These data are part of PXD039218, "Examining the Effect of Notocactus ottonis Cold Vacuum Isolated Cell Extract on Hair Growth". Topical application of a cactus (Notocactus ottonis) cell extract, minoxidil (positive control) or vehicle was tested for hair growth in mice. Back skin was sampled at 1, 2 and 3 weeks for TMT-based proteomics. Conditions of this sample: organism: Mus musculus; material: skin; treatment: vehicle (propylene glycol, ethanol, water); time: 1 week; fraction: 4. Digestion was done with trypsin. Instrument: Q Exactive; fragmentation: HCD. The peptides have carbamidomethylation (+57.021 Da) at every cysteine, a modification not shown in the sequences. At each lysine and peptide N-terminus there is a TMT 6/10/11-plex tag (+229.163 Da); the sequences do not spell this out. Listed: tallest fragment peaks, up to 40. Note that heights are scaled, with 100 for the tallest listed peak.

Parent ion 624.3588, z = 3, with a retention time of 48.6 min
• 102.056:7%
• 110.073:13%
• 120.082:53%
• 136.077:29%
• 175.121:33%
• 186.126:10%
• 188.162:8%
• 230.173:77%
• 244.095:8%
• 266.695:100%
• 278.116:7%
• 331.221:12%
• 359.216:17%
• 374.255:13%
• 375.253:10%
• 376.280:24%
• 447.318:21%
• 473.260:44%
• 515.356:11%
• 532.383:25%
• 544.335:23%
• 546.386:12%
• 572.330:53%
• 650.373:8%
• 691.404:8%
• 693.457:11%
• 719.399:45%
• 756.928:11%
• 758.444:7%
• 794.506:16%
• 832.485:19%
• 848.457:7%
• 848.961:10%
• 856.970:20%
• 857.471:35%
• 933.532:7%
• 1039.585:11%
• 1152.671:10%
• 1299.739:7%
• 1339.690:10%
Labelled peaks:
175.121 y1
532.383 y2
266.695 y2²⁺
1039.585 y6
1152.671 y7
1299.739 y8
650.373 y8²⁺
756.928 y10²⁺
359.216 b1
473.260 b2
572.330 b3
719.399 b4
832.485 b5
933.532 b6
1339.690 b9
515.356 y2-NH3
758.444 y4-NH3
331.221 a1
544.335 a3
691.404 a4
244.095 int. QD
102.056 immonium E
120.082 immonium F
136.077 immonium Y
230.173 cleaved tag
Best match: ENVFLTYQDKR - near certain, 99%
Molecular formula: C79[13C]8H137N19[15N]2O24
Monoisotopic mass: 1870.0354 Da
Backbone bonds with an ion: 8 of 10
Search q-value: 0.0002
Source protein: V-set and immunoglobulin domain-containing protein 8 (Vsig8, Q6P3A4)
Residues: 73-83
Measured neutral mass: 1870.055 Da